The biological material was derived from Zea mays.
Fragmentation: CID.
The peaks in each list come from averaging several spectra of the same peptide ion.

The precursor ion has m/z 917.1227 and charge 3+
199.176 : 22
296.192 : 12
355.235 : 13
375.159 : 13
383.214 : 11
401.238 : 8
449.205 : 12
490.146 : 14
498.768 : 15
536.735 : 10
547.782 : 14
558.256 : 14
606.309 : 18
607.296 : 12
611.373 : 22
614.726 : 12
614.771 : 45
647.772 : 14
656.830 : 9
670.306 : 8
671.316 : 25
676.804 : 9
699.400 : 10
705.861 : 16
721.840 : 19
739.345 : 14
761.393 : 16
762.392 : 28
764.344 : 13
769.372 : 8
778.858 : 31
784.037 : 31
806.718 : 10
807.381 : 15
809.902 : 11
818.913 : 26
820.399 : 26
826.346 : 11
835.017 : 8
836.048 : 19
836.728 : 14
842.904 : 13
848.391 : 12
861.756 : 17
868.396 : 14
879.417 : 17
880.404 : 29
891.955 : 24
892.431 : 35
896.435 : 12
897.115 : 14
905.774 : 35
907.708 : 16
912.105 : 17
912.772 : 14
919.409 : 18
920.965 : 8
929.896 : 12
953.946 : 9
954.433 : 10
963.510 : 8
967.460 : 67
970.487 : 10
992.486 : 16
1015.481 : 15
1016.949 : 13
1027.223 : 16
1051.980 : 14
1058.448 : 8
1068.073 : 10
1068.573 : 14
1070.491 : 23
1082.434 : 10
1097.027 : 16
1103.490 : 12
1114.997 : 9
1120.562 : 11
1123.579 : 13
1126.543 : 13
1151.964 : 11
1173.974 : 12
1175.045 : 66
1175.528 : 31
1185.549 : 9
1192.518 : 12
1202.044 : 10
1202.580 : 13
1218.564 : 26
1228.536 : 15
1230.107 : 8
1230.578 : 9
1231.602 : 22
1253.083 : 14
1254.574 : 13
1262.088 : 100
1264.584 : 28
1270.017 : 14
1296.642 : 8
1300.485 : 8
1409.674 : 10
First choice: IISSPLTMASHGNVLNM[Oxidation]PTYESVSGK
Conf.: 0.90
Could also be: none
Mods: oxidation on M17
Matched intensity: 37%
Assigned peaks:
199.176,a2
296.192,b3-H2O
383.214,b4-H2O
401.238,b4
606.309,y6
611.373,b6
614.771,y11 2+
671.316,y12 2+
761.393,b15 2+
769.372,y7
809.902,b16-NH3 2+
879.417,y25 3+
891.955,b17 2+
953.946,y18 2+
954.433,y18 2+ isotope
967.460,y9
1120.562,b11-H2O
1126.543,y21 2+
1175.045,y22 2+
1175.528,y22 2+ isotope
1218.564,y23 2+
1228.536,y11
1230.107,b23 2+
1253.083,y24-H2O 2+
1262.088,y24 2+
1264.584,b24-H2O 2+